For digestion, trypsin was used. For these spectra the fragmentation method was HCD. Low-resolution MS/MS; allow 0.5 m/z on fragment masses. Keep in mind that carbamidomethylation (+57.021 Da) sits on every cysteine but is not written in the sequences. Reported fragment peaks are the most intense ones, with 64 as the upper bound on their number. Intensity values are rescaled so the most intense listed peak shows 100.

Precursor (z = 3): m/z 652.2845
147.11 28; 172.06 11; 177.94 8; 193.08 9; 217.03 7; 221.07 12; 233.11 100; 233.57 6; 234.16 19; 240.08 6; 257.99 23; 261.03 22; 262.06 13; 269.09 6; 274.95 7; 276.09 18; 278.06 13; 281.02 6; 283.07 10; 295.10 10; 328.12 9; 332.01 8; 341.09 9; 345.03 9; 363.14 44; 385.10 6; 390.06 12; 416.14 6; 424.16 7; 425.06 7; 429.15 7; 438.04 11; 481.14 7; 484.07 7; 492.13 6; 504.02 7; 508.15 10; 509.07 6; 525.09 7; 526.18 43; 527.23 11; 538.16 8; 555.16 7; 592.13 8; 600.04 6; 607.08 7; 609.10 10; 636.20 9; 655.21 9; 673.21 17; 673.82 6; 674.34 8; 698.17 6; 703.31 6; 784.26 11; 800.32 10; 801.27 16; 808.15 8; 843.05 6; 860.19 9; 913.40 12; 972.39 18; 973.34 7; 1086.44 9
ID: FIYGGCNGNGNQFYSEK (secure, 99%)
Error: +0.1 ppm | Intensity explained: 55% | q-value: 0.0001 | Precursor neutral mass: 1953.832 Da | Order not fixed by the main ion series: F1-I2, N7-G8, G10-N11
Identified fragments:
ion	m/z
y1	147.11
a2	233.11
y2-H2O	257.99
b2	261.03
y2	276.09
y3-H2O	345.03
y3	363.14
b3	424.16
b4	481.14
b9++	492.13
y4-H2O	508.15
y4	526.18
y4 13C	527.23
b5	538.16
y5-H2O	655.21
y5	673.21
b6	698.17
y6-NH3 or a7	784.26
y6	801.27
y8	972.39
y8 13C	973.34
y9	1086.44